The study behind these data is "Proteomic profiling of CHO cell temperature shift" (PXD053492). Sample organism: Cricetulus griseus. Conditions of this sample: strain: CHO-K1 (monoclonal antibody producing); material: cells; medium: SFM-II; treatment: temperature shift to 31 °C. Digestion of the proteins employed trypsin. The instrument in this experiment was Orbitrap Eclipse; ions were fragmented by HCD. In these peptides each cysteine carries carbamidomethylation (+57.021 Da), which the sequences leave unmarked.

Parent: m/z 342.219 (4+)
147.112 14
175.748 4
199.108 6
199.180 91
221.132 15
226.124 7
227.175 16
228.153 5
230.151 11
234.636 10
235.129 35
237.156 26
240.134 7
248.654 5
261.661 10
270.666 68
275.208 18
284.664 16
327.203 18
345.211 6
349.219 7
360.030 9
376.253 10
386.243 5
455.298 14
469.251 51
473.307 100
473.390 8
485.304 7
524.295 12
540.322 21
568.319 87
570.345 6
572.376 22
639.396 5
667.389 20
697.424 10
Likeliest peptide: LIPRNTVVPTKK, probability 0.99
PTMs: none; Theoretical neutral mass: 1364.8504 Da; Share of listed intensity explained: 66%; Bonds covered: 6 of 11; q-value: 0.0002; Order not fixed by the main ion series: P3-V7
Fragment matches: 147.112 = y1, 275.208 = y2, 376.253 = y3, 473.307 = y4, 237.156 = y4 2+, 572.376 = y5, 570.345 = y10 2+, 227.175 = b2, 455.298 = y4-H2O, 228.153 = y4-H2O 2+, 199.180 = a2, 199.108 = int(PT), 230.151 = int(TK), 327.203 = int(PTK), 469.251 = int(PRNT), 568.319 = int(PRNTV), 667.389 = int(PRNTVV)